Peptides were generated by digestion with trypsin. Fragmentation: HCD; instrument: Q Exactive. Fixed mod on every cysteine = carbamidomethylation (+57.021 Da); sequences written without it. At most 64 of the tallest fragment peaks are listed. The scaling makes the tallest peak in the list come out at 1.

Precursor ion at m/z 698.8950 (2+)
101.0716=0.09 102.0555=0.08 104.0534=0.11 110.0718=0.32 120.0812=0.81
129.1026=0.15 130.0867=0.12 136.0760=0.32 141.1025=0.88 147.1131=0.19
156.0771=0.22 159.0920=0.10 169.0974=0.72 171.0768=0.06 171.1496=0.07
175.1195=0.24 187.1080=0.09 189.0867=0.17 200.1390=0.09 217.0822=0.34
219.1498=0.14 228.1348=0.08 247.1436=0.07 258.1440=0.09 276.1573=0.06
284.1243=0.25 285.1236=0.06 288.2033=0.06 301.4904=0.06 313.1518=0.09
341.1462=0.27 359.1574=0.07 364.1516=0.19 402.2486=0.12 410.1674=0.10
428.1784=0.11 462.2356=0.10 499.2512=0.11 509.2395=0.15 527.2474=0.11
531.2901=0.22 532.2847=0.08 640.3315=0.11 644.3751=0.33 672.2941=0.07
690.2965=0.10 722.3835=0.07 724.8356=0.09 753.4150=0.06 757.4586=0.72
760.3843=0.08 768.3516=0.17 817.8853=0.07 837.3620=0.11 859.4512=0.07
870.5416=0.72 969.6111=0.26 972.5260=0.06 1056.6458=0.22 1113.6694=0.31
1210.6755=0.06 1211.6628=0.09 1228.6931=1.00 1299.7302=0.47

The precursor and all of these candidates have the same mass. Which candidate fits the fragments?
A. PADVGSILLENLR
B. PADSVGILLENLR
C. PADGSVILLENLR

Option C: PADGSVILLENLR. Ion matches (b and y): 15 for A, 15 for B and 19 for C.

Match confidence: near certain, 99%
Interpreted peaks:
m/z 102.0555: immonium E
m/z 141.1025: a2
m/z 169.0974: b2
m/z 175.1195: y1
m/z 187.1080: int SV
m/z 200.1390: int NL-28
m/z 228.1348: int NL
m/z 284.1243: b3
m/z 288.2033: y2
m/z 313.1518: a4
m/z 341.1462: b4
m/z 359.1574: int DGSV
m/z 402.2486: y3
m/z 410.1674: b5-18
m/z 428.1784: b5
m/z 499.2512: a6
m/z 509.2395: b6-18
m/z 527.2474: b6
m/z 531.2901: y4
m/z 640.3315: b7
m/z 644.3751: y5
m/z 753.4150: b8
m/z 757.4586: y6
m/z 870.5416: y7
m/z 969.6111: y8
m/z 1056.6458: y9
m/z 1113.6694: y10
m/z 1210.6755: y11-18
m/z 1211.6628: y11-17
m/z 1228.6931: y11
m/z 1299.7302: y12